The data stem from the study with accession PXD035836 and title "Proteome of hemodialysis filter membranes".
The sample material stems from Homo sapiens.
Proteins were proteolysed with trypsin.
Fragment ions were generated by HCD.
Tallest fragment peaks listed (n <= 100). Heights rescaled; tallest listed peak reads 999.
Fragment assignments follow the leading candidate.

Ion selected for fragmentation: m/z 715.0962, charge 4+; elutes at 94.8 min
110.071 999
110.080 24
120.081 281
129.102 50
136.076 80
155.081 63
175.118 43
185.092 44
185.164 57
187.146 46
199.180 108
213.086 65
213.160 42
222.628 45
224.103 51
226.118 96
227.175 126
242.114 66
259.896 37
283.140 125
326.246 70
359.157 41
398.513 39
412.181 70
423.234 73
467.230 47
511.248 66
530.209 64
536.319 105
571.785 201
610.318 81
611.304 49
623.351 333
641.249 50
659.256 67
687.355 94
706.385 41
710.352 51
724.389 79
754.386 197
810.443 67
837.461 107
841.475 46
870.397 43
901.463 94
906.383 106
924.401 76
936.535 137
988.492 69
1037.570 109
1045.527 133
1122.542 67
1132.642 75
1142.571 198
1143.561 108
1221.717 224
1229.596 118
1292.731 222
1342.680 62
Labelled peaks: 175.118 (y1 +R) | 423.234 (y3 +TF) | 536.319 (y4 +I) | 623.351 (y5 +S) | 754.386 (y6 +M) | 901.463 (y7 +F) | 988.492 (y8 +S) | 1045.527 (y9 +G) | 1142.571 (y10 +P) | 571.785 (y10 2+) | 1229.596 (y11 +S) | 1342.680 (y12 +L) | 906.383 (b8) | 213.086 (b2-H2O) | 530.209 (b5-H2O) | 659.256 (b6-H2O) | 224.103 (int. SPG-H2O) | 242.114 (int. SPG) | 283.140 (int. PGQ) | 359.157 (int. TEQ) | 412.181 (int. PGQE) | 511.248 (int. PGQEV) | 610.318 (int. PGQEVV) | 120.081 (imm(F))
Best match: ETTDTEQTPGQEVVLSPGSFMSITFR
Match probability: 0.90
Mods: none
Formula: C123H193N31O45S
Error: +2.4 ppm
Backbone bonds with an ion: 12 of 25
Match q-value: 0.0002
Source protein: Mannan-binding lectin serine protease 1 (MASP1, P48740)
Species: Homo sapiens
Residues whose order the peaks leave open: E1-T8, P9-V14, T24-F25